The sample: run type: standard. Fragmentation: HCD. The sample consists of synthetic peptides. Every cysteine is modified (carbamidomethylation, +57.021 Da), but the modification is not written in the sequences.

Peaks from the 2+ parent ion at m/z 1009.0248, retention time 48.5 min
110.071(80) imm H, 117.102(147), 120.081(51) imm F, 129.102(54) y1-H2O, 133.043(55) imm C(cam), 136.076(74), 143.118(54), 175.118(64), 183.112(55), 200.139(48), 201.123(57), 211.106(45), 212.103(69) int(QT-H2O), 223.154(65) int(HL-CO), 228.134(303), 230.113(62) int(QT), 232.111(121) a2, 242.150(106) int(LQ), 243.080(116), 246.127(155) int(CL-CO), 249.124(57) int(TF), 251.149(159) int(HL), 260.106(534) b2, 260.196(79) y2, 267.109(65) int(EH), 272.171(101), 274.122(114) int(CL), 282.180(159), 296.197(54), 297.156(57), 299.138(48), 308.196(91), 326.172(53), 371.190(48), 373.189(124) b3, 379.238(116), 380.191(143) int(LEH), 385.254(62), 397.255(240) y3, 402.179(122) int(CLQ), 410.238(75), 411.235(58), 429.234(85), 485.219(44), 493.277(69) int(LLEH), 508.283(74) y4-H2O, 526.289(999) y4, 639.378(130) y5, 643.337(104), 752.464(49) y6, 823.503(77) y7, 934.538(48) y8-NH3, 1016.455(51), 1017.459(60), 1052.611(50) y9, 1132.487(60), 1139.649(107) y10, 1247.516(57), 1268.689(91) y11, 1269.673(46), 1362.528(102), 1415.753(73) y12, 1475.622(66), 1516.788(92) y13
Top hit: VCLQTFESTQALLEHLK
Probability correct: 99%
Measured neutral mass: 2016.035 Da
Stretches of unproven order: V1-C2, T9-Q10, L16-K17